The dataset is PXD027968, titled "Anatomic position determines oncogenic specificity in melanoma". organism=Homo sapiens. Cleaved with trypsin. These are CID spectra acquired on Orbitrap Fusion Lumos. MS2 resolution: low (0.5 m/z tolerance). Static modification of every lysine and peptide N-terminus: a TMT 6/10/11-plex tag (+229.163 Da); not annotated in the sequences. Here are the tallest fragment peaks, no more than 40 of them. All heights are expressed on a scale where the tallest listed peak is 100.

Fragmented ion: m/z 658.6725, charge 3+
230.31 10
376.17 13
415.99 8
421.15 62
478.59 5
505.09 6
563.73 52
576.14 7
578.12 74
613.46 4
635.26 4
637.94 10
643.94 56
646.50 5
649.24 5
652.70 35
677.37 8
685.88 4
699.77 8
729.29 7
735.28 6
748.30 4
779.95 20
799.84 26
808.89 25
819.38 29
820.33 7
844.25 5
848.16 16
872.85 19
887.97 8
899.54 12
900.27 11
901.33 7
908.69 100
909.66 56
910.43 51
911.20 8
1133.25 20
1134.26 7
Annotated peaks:
- y1 +K, 376.17
- y2 +E, 505.09
- y3 +A, 576.14
- y4 +T, 677.37
- y5 +A, 748.30
- y6 +A, 819.38
- y7++ +D[+21.9819], 478.59
- y9++ +AV, 563.73
- y12++ +TTE, 729.29
- y13++ +T, 779.95
- y14++ +E, 844.25
- b2 +GE, 415.99
- b6, 848.16
- b9++ +AVD[+21.9819], 578.12
- b11++ +AA, 649.24
- b12++ +T, 699.77
- b13++ +A, 735.28
- b14++ +E, 799.84
- precursor-H2O+++, 652.70
- y6 M+1, 820.33
Putative IDs:
1) GETTTEAVDAATAEK + a sodium ion in place of a proton (+21.982 Da) (site open)	90%
From protein: Immunoglobulin G-binding protein G (spg, P06654)
Location: 240-254
Precursor neutral mass: 1972.996 Da